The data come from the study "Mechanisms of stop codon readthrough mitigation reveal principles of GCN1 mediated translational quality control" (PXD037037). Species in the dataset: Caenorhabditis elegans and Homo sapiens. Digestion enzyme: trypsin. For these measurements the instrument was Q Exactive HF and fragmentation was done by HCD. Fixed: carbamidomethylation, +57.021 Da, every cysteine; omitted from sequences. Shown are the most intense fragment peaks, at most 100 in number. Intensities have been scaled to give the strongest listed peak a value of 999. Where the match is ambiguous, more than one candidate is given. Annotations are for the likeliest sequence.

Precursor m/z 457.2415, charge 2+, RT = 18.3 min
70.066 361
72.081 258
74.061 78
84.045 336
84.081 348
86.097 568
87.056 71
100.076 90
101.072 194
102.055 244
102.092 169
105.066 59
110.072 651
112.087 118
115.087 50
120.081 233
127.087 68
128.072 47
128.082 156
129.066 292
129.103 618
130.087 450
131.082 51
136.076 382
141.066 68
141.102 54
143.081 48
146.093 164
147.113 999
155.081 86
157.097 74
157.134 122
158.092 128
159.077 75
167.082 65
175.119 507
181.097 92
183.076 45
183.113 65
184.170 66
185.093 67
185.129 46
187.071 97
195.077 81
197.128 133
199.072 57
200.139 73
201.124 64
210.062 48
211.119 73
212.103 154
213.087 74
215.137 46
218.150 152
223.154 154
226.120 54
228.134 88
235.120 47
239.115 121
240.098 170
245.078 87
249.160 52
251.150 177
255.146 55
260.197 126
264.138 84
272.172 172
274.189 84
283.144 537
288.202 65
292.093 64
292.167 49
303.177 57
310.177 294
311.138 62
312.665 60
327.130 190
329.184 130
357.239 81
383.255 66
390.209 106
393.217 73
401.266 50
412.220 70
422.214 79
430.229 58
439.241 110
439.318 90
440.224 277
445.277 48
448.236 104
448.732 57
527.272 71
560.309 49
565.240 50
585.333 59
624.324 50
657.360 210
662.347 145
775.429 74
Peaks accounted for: {"147.113": "y1", "129.103": "y1-H2O", "86.097": "L/I immonium", "130.087": "y1-NH3", "70.066": "P immonium", "84.081": "K-NH3 immonium", "84.045": "Q-NH3 immonium", "657.360": "y6", "101.072": "a1", "327.130": "internal-PDN", "240.098": "b2-NH3", "218.150": "y2", "329.184": "y6 2+", "239.115": "b2-H2O", "448.236": "precursor-H2O 2+", "200.139": "y2-H2O", "393.217": "y7 2+", "87.056": "N immonium", "201.124": "y2-NH3", "448.732": "precursor-NH3 2+", "565.240": "b5-H2O", "560.309": "y5", "445.277": "y4"}
Interpretation: QQPDNLAK - 99%
Mods: none | Precursor mass error: +2.1 ppm | Explained intensity: 37% | Backbone bonds with an ion: 6 of 7 | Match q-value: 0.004 | Protein: Malic enzyme (men-1, Q9U296) | Organism: Caenorhabditis elegans | Neutral mass: 912.468 Da | Order not fixed by the main ion series: N5-L6